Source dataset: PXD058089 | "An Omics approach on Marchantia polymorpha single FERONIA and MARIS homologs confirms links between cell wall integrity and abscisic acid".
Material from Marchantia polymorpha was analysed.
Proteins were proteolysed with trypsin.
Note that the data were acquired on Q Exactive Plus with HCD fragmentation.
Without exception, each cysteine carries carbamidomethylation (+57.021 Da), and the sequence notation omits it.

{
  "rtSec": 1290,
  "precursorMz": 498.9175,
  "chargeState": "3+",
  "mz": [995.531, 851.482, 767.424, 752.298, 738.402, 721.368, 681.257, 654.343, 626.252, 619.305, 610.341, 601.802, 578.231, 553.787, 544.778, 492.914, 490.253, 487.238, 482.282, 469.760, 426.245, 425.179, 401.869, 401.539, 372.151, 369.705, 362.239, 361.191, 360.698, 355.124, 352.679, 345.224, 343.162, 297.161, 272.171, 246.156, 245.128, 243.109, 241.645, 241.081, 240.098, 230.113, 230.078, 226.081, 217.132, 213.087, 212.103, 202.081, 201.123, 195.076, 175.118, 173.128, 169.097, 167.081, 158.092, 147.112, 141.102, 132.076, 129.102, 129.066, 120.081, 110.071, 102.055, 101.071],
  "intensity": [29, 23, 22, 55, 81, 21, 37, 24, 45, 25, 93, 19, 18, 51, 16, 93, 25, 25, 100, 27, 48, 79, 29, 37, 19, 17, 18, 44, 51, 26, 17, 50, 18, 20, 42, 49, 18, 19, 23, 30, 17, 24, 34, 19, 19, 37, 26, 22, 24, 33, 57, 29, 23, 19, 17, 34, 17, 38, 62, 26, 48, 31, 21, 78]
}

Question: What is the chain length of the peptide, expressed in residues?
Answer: It contains 13 residues.

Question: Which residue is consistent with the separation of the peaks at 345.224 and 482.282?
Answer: The spacing comes out at 137.058. That corresponds to histidine (H), residue mass 137.059.

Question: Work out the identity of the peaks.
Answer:
* 175.118 = y1 +R
* 246.156 = y2 +A
* 345.224 = y3 +V
* 482.282 = y4 +H
* 241.645 = y4²⁺
* 610.341 = y5 +Q
* 738.402 = y6 +Q
* 369.705 = y6²⁺
* 851.482 = y7 +I
* 426.245 = y7²⁺
* 469.760 = y8²⁺ +S
* 995.531 = y9 +G
* 372.151 = b3 +QEN
* 158.092 = y1-NH3
* 297.161 = y5-NH3²⁺
* 721.368 = y6-NH3
* 361.191 = y6-NH3²⁺
* 553.787 = y10-NH3²⁺
* 240.098 = b2-H2O
* 241.081 = b2-NH3
* 355.124 = b3-NH3
* 626.252 = b6-H2O
* 101.071 = a1
* 230.113 = a2
* 492.914 = prec-H2O³⁺
* 173.128 = internal SI-CO
* 201.123 = internal SI
* 243.109 = internal NQ
* 102.055 = imm. E
* 110.071 = imm. H

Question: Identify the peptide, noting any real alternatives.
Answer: QENQGSIQQHVAR (high)